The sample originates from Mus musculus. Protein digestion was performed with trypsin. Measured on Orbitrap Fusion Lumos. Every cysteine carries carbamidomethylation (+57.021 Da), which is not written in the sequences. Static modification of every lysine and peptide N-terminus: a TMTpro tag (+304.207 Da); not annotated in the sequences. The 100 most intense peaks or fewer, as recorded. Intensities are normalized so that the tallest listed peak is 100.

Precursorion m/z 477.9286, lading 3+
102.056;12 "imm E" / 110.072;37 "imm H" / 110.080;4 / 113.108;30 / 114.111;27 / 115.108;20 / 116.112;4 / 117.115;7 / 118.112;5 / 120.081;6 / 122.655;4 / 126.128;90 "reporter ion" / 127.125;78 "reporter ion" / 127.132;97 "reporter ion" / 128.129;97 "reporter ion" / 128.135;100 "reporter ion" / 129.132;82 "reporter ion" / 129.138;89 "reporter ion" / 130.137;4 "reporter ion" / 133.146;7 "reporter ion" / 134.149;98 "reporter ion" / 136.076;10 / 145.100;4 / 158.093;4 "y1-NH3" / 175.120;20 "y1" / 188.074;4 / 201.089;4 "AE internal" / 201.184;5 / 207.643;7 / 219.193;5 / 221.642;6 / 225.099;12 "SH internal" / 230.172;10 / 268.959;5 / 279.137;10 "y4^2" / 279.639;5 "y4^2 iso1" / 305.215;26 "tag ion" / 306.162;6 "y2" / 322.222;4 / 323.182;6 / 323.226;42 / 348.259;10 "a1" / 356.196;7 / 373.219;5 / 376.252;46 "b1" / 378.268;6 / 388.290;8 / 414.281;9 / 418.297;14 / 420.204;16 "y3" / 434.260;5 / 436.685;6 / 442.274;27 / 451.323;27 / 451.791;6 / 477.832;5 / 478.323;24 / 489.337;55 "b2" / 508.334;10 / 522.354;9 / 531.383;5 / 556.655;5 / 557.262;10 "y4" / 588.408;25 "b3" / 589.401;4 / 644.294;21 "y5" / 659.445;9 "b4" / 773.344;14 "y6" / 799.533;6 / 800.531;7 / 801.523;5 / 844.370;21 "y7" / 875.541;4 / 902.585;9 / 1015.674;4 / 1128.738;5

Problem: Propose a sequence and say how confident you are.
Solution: ALVAESHNMR [99%]

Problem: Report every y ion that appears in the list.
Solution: y1, y2, y3, y4, y5, y6 and y7.

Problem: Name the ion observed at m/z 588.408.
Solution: For m/z 588.408, the assignment is b3: the first 3 residues (ALV), charge 1+.

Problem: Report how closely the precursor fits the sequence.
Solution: The error is +1.0 ppm, given a calculated m/z of 477.9281.

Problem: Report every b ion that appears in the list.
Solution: b1, b2, b3 and b4.